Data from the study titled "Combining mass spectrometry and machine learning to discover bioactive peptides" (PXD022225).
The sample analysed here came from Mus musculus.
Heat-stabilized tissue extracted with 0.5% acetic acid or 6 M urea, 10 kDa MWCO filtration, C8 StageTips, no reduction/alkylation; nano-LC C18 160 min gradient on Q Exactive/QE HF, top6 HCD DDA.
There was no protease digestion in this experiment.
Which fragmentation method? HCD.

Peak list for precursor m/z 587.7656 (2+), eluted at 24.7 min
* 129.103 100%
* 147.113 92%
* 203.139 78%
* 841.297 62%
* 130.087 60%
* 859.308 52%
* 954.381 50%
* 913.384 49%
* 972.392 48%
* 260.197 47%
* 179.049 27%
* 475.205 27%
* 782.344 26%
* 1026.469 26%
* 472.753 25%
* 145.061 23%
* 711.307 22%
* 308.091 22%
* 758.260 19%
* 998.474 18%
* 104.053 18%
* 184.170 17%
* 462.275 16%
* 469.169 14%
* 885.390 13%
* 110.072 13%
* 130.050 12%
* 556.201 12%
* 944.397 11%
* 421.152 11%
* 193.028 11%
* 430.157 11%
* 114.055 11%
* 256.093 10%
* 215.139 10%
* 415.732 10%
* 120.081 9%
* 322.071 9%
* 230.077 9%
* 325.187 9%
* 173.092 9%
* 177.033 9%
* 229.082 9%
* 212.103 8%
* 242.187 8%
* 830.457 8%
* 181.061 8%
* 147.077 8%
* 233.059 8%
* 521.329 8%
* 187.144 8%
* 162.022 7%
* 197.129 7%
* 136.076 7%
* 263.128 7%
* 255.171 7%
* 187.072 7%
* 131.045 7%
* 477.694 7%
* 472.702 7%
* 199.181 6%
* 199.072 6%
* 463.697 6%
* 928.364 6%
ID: DSEHSSDTLLA
Certainty: secure, 99%
Theoretical neutral mass: 1173.5150 Da | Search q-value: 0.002 | Source protein: Copper transport protein ATOX1 (Atox1, O08997) | Location: 43-53 | Measured neutral mass: 1173.517 Da
Peak annotations: immonium H at 110.072; y2 at 203.139; b8-18^2+ at 421.152; b8^2+ at 430.157; b4 at 469.169; b9-18^2+ at 477.694; b5 at 556.201; b7 at 758.260; b8-18 at 841.297; b8 at 859.308; a9 at 944.397; b9-18 at 954.381; b9 at 972.392